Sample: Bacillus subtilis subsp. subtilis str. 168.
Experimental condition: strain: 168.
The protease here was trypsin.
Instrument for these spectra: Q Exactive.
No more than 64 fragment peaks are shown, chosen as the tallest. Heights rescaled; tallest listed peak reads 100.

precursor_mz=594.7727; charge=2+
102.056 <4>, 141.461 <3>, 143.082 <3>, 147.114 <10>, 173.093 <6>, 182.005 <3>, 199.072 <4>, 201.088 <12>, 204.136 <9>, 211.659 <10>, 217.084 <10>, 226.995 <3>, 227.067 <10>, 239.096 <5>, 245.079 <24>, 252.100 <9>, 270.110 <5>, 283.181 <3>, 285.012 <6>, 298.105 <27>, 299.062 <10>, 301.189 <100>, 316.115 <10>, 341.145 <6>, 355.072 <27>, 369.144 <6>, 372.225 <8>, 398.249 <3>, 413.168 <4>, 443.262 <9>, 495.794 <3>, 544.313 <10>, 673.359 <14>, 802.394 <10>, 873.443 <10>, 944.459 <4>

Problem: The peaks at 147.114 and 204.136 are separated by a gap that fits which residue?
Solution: The residue mass of glycine (G) is 57.021, which matches the gap of 57.022.

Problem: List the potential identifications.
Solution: EDAAEETAAPGK
Match probability: 99%
Also possible: none found

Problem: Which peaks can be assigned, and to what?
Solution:
147.114 y1 +K
204.136 y2 +G
301.189 y3 +P
372.225 y4 +A
443.262 y5 +A
544.313 y6 +T
673.359 y7 +E
802.394 y8 +E
873.443 y9 +A
944.459 y10 +A
245.079 b2 +ED
316.115 b3 +A
283.181 y3-H2O
227.067 b2-H2O
298.105 b3-H2O
369.144 b4-H2O
102.056 a1
217.084 a2
143.082 internal AA
173.093 internal TA
201.088 internal AE

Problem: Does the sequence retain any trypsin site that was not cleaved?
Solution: None present.